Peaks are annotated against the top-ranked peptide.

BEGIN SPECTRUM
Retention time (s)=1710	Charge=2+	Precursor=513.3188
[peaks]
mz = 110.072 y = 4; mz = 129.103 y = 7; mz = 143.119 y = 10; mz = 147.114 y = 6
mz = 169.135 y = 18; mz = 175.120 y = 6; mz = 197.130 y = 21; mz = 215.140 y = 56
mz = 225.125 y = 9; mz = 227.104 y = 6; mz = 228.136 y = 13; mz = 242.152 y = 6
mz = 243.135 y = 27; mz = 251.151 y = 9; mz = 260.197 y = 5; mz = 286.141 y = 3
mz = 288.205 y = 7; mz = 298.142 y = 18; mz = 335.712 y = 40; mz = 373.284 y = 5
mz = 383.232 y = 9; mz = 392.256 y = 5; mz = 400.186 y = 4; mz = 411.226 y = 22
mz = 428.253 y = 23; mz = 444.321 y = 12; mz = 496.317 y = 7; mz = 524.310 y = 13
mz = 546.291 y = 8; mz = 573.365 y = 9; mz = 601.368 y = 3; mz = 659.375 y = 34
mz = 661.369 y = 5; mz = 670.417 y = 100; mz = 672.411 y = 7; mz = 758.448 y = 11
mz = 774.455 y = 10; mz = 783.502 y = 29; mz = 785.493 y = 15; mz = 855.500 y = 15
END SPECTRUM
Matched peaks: 147.114 y1 | 260.197 y2 | 373.284 y3 | 444.321 y4 | 573.365 y5 | 670.417 y6 | 335.712 y6²⁺ | 783.502 y7 | 392.256 y7²⁺ | 243.135 b2 | 129.103 y1-H2O | 225.125 b2-H2O | 215.140 a2 | 227.104 internal PE | 298.142 internal PEA | 411.226 internal LPEA | 524.310 internal PEAIL
Ranked matches:
1. EILPEAILK | 99%
PTMs: none
Theoretical neutral mass: 1024.6168 Da
Cleavages seen: 7 of 8
Protein: UPF0735 ACT domain-containing protein DEACI_2608 (DEACI_2608, A0A8S0WPM4)
Protein's organism: Acididesulfobacillus acetoxydans
Stretches of unproven order: E1-I2
Likely co-fragmented peptide: GLPVIEELR, 2+, precursor 513.31. Ions: 175.120 y1 | 288.205 y2 | 546.291 y4 | 659.375 y5 | 758.448 y6 | 855.500 y7

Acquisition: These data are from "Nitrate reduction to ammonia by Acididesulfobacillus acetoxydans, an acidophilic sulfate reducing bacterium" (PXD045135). Material from Acididesulfobacillus acetoxydans was analysed. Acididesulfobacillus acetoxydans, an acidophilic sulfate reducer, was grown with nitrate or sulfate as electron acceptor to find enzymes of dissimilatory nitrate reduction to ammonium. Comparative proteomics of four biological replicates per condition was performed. Conditions of this sample: strain: DSM 29876; material: cells; medium: anoxic basal medium with glycerol and yeast extract; time: mid-exponential phase; treatment: nitrate as electron acceptor (20 mM nitrate). The peptides result from digestion with trypsin. Instrument and fragmentation method: Orbitrap Exploris 480, HCD.